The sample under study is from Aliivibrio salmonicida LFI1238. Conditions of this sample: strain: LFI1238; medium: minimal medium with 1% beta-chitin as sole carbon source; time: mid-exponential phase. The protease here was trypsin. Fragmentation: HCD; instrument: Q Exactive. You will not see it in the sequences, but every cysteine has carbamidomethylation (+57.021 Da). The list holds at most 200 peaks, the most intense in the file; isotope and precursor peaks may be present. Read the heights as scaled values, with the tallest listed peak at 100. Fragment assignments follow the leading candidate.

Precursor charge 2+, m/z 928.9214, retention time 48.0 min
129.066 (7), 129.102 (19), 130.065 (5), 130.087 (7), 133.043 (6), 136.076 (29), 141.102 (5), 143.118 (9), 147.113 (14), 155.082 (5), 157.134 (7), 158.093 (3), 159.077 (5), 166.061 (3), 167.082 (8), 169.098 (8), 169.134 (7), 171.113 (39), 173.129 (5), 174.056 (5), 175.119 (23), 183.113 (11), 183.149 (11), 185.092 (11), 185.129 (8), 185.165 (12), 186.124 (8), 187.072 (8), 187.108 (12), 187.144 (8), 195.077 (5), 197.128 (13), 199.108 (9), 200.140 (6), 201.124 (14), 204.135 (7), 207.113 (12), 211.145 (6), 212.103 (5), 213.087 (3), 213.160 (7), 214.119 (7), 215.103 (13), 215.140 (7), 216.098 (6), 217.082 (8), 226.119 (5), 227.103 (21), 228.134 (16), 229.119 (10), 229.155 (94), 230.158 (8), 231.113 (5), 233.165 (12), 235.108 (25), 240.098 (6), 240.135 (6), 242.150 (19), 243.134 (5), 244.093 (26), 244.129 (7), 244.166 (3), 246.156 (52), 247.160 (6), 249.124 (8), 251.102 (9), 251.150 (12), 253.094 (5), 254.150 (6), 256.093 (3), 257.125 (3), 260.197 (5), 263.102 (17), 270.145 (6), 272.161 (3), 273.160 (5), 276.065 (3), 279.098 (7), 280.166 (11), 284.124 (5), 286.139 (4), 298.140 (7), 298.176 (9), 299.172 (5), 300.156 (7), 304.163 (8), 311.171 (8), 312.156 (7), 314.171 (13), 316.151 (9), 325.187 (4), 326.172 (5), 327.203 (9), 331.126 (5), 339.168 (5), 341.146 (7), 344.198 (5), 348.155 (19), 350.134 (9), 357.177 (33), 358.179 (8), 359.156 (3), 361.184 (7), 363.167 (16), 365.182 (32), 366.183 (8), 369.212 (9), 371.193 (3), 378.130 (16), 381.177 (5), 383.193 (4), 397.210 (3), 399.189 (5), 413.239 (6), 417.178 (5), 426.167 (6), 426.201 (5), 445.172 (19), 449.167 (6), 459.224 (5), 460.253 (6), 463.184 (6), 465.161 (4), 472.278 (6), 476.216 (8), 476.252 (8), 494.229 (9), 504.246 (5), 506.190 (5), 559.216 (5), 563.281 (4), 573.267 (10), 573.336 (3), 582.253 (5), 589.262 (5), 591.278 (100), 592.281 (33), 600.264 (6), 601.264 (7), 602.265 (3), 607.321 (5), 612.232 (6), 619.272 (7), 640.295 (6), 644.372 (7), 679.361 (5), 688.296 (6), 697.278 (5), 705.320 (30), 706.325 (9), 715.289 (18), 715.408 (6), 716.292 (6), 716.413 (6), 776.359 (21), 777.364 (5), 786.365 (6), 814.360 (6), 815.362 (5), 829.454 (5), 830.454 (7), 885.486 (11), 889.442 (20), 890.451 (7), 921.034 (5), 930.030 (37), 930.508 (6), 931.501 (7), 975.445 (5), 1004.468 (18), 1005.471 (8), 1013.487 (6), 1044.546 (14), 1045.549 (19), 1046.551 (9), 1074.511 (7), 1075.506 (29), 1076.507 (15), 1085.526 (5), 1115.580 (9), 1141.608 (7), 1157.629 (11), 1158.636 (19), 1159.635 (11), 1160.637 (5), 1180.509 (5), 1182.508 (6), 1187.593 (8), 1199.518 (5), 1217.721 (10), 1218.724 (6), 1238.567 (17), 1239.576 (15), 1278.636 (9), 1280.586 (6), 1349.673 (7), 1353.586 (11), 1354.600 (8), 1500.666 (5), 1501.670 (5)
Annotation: 147.113: y1 +K | 365.182: y2 +W(diox) | 494.229: y3 +E | 591.278: y4 +P | 705.320: y5 +N | 776.359: y6 +A | 889.442: y7 +L | 1004.468: y8 +D | 1075.506: y9 +A | 1238.567: y10 +Y | 1353.586: y11 +D | 1500.666: y12 +F | 171.113: b2 +LG | 242.150: b3 +A | 357.177: b4 +D | 504.246: b5 +F | 619.272: b6 +D | 129.102: y1-H2O | 130.087: y1-NH3 | 348.155: y2-NH3 | 476.216: y3-H2O | 573.267: y4-H2O | 688.296: y5-NH3 | 339.168: b4-H2O | 601.264: b6-H2O | 143.118: a2 | 476.252: a5 | 244.093: int. GAD | 299.172: int. LAN | 300.156: int. ADL | 341.146: int. NPE | 350.134: int. DYA | 371.193: int. ADLA | 378.130: int. DFD | 426.167: int. FDY | 445.172: int. PEW(diox) | 449.167: int. ADFD | 465.161: int. DYAD | 559.216: int. NPEW(diox) | 136.076: immonium Y | 358.179: b4 isotope | 366.183: y2 isotope | 592.281: y4 isotope | 602.265: b6-H2O isotope | 706.325: y5 isotope | 777.364: y6 isotope | 890.451: y7 isotope | 1005.471: y8 isotope | 1076.507: y9 isotope | 1239.576: y10 isotope | 1354.600: y11 isotope | 1501.670: y12 isotope
Peptide call: LGADFDYADLANPEW(diox)K
Certainty: probable
Mods: dioxidation on W15; Molecular formula: C84H117N19O29; Calculated mass: 1855.8265 Da; Error: +1.0 ppm; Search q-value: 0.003; Protein's organism: Aliivibrio salmonicida; Stretches of unproven order: L1-G2